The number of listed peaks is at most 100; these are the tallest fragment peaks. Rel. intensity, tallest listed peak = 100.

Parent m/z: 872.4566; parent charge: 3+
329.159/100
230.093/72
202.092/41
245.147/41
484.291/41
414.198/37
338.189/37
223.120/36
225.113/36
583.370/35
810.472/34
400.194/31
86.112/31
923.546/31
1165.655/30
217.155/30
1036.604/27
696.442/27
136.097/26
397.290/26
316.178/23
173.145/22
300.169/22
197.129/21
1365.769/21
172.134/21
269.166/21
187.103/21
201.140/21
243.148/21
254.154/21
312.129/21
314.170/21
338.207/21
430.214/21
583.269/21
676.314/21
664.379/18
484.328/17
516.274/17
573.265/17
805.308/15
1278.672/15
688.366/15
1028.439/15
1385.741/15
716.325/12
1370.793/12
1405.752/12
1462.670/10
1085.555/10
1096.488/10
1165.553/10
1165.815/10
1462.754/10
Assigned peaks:
484.291	y4
583.370	y5 +V
696.442	y6 +L
810.472	y7 +N
923.546	y8 +L
1036.604	y9 +L
1165.655	y10 +E
1365.769	y12 +SL
400.194	b4
312.129	b3-NH3
Assignment: NDVALMISYGGESLELLNLVSHLK (strong)
Modifications: none
Theoretical neutral mass: 2614.3676 Da
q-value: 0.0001
Protein match: KpsF/GutQ family sugar-phosphate isomerase (F7218_07120, A0A7K1P1P6)
Position in protein: 97-120
Taxon: Helicobacter pylori
Order not fixed by the main ion series: N1-A4, L5-E12, S13-L14, S21-K24

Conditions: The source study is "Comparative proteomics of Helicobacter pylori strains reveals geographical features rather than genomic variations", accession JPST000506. The enzyme used for digestion was trypsin.